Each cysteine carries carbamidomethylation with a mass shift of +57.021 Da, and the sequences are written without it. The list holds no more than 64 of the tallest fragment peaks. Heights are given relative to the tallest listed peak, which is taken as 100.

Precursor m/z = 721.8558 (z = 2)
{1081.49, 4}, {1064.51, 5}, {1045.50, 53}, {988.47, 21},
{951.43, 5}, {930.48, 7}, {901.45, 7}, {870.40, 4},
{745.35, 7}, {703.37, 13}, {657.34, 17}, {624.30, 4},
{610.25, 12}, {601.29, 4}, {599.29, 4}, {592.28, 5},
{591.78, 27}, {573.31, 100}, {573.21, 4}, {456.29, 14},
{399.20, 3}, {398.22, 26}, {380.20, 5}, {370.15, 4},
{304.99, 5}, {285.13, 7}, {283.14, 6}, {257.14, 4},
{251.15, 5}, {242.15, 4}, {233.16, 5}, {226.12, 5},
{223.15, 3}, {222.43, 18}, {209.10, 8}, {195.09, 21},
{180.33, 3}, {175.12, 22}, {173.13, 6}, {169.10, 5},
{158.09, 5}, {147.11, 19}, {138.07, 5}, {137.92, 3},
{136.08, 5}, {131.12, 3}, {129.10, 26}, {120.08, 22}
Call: IFHGSGVGDPFGPR
Certainty: 99%
Mods: none
Elemental formula: C66H95N19O18
Calculated monoisotopic mass: 1441.7102 Da
Precursor error: -9.1 ppm
Protein: SPRY domain containing 3 (Spryd3, E9Q9B3)
Protein's organism: Mus musculus
Residues the ladder does not order: I1-F2, G8-D9, P10-P13
Explained peaks:
F immonium	120.08
y1-NH3	158.09
y1	175.12
int HG	195.09
a2	233.16
int FH-CO	257.14
int FH	285.13
b3-H2O	380.20
b3	398.22
y5	573.31
y12(2+)	591.78
b6	599.29
y7	745.35
b9	870.40
y9	901.45
y10	988.47
y11	1045.50

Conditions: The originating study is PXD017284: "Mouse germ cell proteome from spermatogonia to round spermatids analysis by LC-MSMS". The sample derives from Mus musculus. Recorded for this sample: material: male germ cells; fraction: fraction 4. Digestion: trypsin. The spectra come from Q Exactive HF, and fragmentation was by HCD.